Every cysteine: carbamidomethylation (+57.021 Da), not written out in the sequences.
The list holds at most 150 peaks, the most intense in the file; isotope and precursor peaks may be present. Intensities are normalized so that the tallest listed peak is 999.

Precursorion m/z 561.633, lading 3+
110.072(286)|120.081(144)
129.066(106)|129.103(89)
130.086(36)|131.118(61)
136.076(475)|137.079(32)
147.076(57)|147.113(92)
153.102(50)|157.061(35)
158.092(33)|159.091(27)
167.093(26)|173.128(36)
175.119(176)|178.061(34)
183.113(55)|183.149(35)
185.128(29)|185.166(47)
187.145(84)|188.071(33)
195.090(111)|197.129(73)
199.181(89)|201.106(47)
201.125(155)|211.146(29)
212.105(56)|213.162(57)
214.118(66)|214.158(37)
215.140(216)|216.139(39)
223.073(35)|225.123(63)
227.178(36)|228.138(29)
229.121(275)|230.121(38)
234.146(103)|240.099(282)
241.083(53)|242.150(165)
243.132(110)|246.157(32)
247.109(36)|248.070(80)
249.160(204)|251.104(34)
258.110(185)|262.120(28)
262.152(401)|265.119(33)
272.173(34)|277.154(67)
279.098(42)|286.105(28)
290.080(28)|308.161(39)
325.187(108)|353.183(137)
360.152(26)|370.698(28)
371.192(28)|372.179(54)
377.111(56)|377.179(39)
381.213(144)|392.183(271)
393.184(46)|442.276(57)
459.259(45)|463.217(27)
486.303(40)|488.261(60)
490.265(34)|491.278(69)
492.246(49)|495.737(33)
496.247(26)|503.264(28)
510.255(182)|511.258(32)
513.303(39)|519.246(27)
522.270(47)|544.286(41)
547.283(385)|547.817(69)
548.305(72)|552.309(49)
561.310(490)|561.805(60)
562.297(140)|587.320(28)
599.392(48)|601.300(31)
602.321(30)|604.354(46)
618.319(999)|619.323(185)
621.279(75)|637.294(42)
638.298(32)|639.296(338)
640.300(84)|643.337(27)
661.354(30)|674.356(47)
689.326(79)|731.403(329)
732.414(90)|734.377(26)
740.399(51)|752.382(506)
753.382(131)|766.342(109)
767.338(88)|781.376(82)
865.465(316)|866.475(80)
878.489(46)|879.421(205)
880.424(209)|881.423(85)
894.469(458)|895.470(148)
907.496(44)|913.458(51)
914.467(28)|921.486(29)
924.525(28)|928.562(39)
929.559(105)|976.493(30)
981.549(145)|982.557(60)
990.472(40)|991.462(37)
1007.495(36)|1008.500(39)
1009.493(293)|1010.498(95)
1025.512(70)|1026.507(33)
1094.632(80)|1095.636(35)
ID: SCEVIIGSTHILTPR
Est. probability: 90%
PTMs: only the fixed ones
Molecular formula: C72H123N21O23S
Intensity explained: 9%
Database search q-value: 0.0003
Protein: Syntaxin-binding protein 3 (STXBP3, A3KMZ0)
Residues: 556-570
Order taken from the database: S1-C2, V4-I5, S8-H10, L12-T13
Fragment matches:
- 110.072: imm(H)
- 175.119: y1
- 981.549: y9
- 248.070: b2
- 1094.632: y10
- 547.817: y10++
- 491.278: y9++
- 982.557: y9 M+1
- 377.111: b3
- 599.392: y5
- 907.496: y8-NH3
- 486.303: y4
- 1095.636: y10 M+1
- 272.173: y2
- 158.092: y1-NH3
- 924.525: y8
Likely interfering peptide: LQIEDFEAR/2 at m/z 560.79, with b2 242.150, y2 246.157, y4 522.270, y5 637.294, y6 766.342, y7 879.421

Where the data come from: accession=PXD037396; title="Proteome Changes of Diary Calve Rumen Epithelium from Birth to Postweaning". The sample derives from Bos taurus. The study follows how the rumen epithelium of dairy calves changes in protein make-up from birth to after weaning. Male Holstein calves were sampled at day 0, 30, 60 and 90 of age, five per age. Their rumen epithelium was profiled by label-free shotgun proteomics. Sample conditions: strain: Holstein; material: rumen epithelium. For digestion, trypsin was used. MS/MS on Q Exactive HF, fragmentation by HCD.